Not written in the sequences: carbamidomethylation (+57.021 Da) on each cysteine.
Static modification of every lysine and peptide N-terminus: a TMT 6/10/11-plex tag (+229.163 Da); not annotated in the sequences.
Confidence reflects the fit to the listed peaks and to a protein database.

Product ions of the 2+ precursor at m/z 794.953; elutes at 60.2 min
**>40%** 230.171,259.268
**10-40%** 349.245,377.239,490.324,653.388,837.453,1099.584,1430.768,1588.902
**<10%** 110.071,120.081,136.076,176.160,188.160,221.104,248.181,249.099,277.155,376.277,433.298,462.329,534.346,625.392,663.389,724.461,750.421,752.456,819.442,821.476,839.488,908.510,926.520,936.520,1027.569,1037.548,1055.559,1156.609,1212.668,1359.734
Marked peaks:
ion	m/z
y1	376.277
y2	433.298
y3	534.346
y4	663.389
y5	750.421
y6	837.453
y7	936.520
y8	1099.584
y9	1212.668
b1	377.239
b2	490.324
b3	653.388
b4	752.456
b5	839.488
b6	926.520
b7	1055.559
b8	1156.609
y6-H2O	819.442
b5-H2O	821.476
b6-H2O	908.510
b7-H2O	1037.548
a1	349.245
a2	462.329
a3	625.392
a4	724.461
a7	1027.569
precursor	1588.902
IY internal	277.155
imm F	120.081
imm Y	136.076
intact tag	230.171
Putative IDs:
- FIYVSSETGK (99%)
Modified residues: only the fixed ones; Molecular formula: C68[13C]8H119N13[15N]2O21; Monoisotopic mass: 1587.8914 Da; Cleavages seen: 9 of 9; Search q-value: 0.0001; Organism: Bacillus subtilis; Observed mass: 1587.891 Da; Residues whose order the peaks leave open: none

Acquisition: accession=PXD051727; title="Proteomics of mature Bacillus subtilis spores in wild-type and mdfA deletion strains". The sample is from Bacillus subtilis PY79. Recorded for this sample: strain: PY79; material: mature spores; extract: high pH reversed-phase peptide fraction; fraction: 5. Digestion: trypsin. MS used: Orbitrap Fusion.